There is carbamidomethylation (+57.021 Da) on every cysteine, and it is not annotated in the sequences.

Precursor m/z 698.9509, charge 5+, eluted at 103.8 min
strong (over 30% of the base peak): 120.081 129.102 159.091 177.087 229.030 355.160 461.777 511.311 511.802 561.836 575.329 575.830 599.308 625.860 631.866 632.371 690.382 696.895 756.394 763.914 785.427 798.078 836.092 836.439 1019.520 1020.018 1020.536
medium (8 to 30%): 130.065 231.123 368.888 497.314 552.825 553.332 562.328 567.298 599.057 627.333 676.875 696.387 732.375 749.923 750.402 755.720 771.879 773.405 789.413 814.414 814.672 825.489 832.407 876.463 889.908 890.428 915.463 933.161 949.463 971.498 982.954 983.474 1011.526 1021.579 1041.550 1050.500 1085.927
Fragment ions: {"1050.500": "y9", "832.407": "y14++", "889.908": "y15++ +D", "982.954": "y16++ +W", "825.489": "b7", "461.777": "b8++ +P", "511.311": "b9++ +V", "561.836": "b10++ +T", "625.860": "b11++ +Q", "690.382": "b12++ +E", "763.914": "b13++ +F", "971.498": "b16++ +WDN", "814.414": "b20+++", "552.825": "b10-H2O++", "553.332": "b10-NH3++", "1019.520": "b17-NH3++", "120.081": "imm. F", "159.091": "imm. W", "1020.018": "b17-NH3++ isotope"}
First choice: KLREQLGPVTQEFWDNLEKETEGLRQEMS
Probability: 0.90
Modifications: none
Monoisotopic mass: 3489.7198 Da
Precursor error: -0.5 ppm
Bonds covered: 11 of 28
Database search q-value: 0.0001
Taxon: Homo sapiens
Observed mass: 3489.718 Da

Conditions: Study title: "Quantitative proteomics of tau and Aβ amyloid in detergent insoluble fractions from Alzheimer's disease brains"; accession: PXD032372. Source species: Homo sapiens. Conditions of this sample: material: frontal cortex; clinical group: Alzheimer's disease. The digesting enzyme was Lys-N. The instrument was Orbitrap Eclipse, and the fragmentation method was HCD.